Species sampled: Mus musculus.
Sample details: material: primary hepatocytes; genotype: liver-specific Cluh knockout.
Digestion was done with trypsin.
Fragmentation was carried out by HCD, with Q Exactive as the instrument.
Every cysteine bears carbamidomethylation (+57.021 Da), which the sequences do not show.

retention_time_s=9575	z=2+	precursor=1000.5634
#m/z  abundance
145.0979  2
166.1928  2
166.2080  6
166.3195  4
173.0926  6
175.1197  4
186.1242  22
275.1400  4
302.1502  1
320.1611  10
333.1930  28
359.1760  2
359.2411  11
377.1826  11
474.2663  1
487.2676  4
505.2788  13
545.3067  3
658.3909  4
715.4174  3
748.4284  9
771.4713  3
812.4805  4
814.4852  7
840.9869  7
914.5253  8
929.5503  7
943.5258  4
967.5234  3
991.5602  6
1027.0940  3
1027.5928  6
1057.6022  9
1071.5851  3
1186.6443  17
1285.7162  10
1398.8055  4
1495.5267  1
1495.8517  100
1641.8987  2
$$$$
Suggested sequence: TAFGKPLVEQGTILADIAR
Match confidence: firm, 99%
Theoretical neutral mass: 1999.1102 Da
Error: +1.0 ppm
Share of listed intensity explained: 91%
Bond coverage: 15 of 18
Annotation: y(1) 175.1197; y(3) 359.2411; y(4) 474.2663; y(5) 545.3067; y(6) 658.3909; y(7) 771.4713; y(9) 929.5503; y(10) 1057.6022; y(11) 1186.6443; y(12) 1285.7162; y(13) 1398.8055; y(14) 1495.8517; y(14)++ 748.4284; y(15)++ 812.4805; y(16)++ 840.9869; y(17)++ 914.5253; b(2) 173.0926; b(3) 320.1611; b(4) 377.1826; b(5) 505.2788; b(7) 715.4174; b(8) 814.4852; b(9) 943.5258; b(10) 1071.5851; b(16) 1641.8987; b(3)-H2O 302.1502; b(4)-H2O 359.1760; b(5)-H2O 487.2676; a(2) 145.0979; parent-H2O++ 991.5602; internal-GK 186.1242; internal-FGK 333.1930